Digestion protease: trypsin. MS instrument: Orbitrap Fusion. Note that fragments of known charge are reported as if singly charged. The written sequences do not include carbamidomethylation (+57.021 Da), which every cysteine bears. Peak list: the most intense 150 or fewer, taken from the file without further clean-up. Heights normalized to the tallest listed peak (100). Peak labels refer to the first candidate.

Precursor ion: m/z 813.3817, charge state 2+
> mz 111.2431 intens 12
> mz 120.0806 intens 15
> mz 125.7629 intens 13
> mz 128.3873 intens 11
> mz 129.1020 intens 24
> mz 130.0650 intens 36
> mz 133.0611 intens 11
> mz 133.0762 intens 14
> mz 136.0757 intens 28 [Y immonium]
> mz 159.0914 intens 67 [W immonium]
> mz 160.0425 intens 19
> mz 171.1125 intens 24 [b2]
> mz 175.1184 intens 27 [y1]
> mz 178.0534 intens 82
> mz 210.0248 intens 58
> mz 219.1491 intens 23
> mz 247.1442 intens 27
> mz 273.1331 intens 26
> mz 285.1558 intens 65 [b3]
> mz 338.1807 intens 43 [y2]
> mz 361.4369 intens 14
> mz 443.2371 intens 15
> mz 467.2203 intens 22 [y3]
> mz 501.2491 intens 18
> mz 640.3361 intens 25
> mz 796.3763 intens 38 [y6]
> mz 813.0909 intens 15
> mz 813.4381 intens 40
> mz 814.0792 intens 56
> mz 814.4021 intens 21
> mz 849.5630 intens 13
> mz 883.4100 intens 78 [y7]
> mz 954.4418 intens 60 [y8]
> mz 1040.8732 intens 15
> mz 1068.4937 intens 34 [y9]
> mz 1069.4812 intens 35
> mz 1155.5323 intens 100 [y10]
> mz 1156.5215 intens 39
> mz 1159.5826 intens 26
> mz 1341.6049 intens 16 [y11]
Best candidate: LGNWSNASSEIEYR
Probability: 0.99
Modified residues: none
Error: +0.4 ppm
Explained intensity: 46%
Precursor neutral mass: 1624.749 Da
Order not fixed by the main ion series: L1-G2, S9-I11